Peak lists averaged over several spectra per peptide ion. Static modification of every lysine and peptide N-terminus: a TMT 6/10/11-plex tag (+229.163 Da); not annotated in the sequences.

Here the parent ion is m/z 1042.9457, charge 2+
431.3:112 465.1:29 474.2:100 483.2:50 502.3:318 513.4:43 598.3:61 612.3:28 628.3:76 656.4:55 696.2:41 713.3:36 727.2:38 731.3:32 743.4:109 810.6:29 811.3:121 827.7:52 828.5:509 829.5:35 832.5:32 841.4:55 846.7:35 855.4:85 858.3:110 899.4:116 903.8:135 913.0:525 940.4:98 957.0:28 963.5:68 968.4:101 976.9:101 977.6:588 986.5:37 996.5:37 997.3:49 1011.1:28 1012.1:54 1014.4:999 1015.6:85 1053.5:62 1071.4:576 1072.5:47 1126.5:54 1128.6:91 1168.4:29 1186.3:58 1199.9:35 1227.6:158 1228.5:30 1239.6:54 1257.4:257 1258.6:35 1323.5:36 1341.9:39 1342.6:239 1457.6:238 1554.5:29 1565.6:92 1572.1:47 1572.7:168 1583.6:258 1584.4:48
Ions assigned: 431.3 is b(3), 474.2 is a(4), 502.3 is b(4), 628.3 is y(5), 656.4 is b(6), 713.3 is b(7), 743.4 is y(6), 811.3 is b(8)-NH3, 828.5 is b(8), 829.5 is b(8) iso1, 855.4 is b(17)++, 858.3 is y(7), 899.4 is b(9), 903.8 is b(18)-H2O++, 913.0 is b(18)++, 940.4 is y(8)-NH3, 968.4 is b(19)-H2O++, 977.6 is b(19)++, 986.5 is a(10), 996.5 is b(10)-H2O, 1014.4 is y(9) or b(10), 1071.4 is y(10), 1072.5 is y(10) iso1, 1128.6 is b(12), 1168.4 is y(11)-H2O, 1186.3 is y(11), 1227.6 is b(13), 1228.5 is b(13) iso1, 1239.6 is y(12)-H2O, 1257.4 is y(12), 1258.6 is y(12) iso1, 1342.6 is b(14), 1457.6 is b(15), 1565.6 is y(16)-H2O, 1572.7 is b(16), 1583.6 is y(16), 1584.4 is y(16) iso1
ID: SGGAPGGDADGGVDDDHDEL - 0.99
Mods: only the fixed ones
Calculated mass: 2083.8769 Da
Order taken from the database: S1-G3, P5-G6

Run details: The sample derives from Zea mays. How were the ions fragmented? By CID. Low-resolution MS/MS; allow 0.5 m/z on fragment masses.